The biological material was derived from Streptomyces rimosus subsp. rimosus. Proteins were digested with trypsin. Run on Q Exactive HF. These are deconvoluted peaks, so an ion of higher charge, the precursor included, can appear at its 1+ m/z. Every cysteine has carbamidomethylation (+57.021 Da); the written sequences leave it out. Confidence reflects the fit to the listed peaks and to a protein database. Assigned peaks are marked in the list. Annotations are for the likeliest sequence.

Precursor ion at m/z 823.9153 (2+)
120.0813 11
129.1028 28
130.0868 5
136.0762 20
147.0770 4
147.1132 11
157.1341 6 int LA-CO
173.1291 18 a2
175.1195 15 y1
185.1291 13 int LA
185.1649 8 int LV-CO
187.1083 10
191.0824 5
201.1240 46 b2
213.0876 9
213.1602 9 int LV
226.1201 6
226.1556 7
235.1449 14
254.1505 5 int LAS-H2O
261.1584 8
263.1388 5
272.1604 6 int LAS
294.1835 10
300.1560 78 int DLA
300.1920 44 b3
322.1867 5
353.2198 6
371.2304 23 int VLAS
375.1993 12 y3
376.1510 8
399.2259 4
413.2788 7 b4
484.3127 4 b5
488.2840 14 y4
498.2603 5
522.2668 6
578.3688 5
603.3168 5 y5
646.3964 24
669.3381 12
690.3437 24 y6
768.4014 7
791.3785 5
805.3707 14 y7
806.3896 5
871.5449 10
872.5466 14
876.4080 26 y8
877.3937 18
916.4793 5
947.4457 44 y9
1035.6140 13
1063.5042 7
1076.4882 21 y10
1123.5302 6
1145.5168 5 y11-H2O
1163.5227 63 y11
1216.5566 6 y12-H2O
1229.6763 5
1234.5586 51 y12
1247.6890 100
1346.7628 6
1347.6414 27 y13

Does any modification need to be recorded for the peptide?
No, none to report.

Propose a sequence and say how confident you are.
SLVLASEAADSDLAER [99%]

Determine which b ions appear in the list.
b2, b3, b4 and b5.